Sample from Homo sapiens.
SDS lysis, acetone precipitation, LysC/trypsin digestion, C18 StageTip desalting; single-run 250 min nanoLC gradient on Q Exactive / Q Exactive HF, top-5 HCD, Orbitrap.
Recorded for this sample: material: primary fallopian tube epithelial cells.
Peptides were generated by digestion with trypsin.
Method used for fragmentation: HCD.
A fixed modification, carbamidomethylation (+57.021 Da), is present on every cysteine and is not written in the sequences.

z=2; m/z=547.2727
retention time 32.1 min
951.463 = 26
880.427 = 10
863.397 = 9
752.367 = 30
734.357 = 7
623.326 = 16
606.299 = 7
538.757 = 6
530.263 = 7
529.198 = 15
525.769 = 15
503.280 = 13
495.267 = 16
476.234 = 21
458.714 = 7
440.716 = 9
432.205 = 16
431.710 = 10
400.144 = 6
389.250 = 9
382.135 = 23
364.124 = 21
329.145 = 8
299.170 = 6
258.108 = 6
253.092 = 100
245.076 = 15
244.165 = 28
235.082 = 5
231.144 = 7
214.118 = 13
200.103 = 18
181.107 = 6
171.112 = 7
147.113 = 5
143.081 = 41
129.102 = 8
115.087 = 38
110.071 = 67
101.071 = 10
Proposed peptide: [Carbamyl]-VAQEQGGHPK - 0.99
Modifications: carbamylation on the N-terminus
Molecular formula: C45H72N16O16
Backbone bonds with an ion: 7 of 9
Protein match: Myosin-14 (MYH14, Q7Z406)
Position in protein: 572-581
Observed mass: 1092.531 Da
Stretches of unproven order: G6-H8
Matched peaks: 101.07 immonium Q, 110.07 immonium H, 115.09 a1, 129.10 y1-H2O, 143.08 b1, 147.11 y1, 200.10 int(AQ), 214.12 b2, 244.17 y2, 258.11 int(QE), 329.15 int(AQE), 431.71 y8-H2O^2, 432.21 y8-NH3^2, 440.72 y8^2, 476.23 y9^2, 495.27 y5, 538.76 precursor-NH3^2, 606.30 y6-NH3, 623.33 y6, 734.36 y7-H2O, 752.37 y7, 863.40 y8-NH3, 880.43 y8, 951.46 y9